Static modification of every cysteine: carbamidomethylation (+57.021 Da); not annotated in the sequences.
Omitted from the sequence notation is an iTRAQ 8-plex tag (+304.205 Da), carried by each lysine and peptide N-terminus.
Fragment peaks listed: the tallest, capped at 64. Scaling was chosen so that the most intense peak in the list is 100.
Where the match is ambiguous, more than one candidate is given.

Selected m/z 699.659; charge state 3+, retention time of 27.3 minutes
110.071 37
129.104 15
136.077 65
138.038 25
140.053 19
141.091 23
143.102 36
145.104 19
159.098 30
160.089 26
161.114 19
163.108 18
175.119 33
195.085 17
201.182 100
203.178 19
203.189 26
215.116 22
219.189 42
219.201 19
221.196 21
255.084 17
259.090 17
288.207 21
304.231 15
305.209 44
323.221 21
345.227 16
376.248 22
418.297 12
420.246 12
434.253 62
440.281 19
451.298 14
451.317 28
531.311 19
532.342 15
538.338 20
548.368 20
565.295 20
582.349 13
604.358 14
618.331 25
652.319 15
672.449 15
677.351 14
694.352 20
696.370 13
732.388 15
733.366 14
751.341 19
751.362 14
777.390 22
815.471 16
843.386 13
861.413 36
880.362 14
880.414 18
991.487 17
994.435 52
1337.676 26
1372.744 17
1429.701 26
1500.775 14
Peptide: EMEGENLEENSWLGR
Confidence: confident, 99%
Modifications: only the fixed ones; Monoisotopic mass: 2095.9787 Da; Matched intensity: 23%; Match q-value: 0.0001; From protein: PROP1-like PPR domain-containing protein (Ahy_B06g080375, A0A444YHW6); Location: 364-378; Neutral mass: 2095.955 Da
Peak labels: 175.12: y1 +R | 345.23: y3 +LG | 531.31: y4 +W | 618.33: y5 +S | 732.39: y6 +N | 861.41: y7 +E | 434.25: b1 +E | 565.30: b2 +M | 694.35: b3 +E | 751.36: b4 +G | 880.41: b5 +E | 994.44: b6 +N | 215.12: y2-NH3

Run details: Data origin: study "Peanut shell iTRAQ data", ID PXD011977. Species: Arachis hypogaea. Sample conditions: run type: fraction series; material: shell; extract: high-pH reversed-phase peptide fraction; itraq channels: mixed treatment conditions. Protease: trypsin. Source instrument: TripleTOF 5600.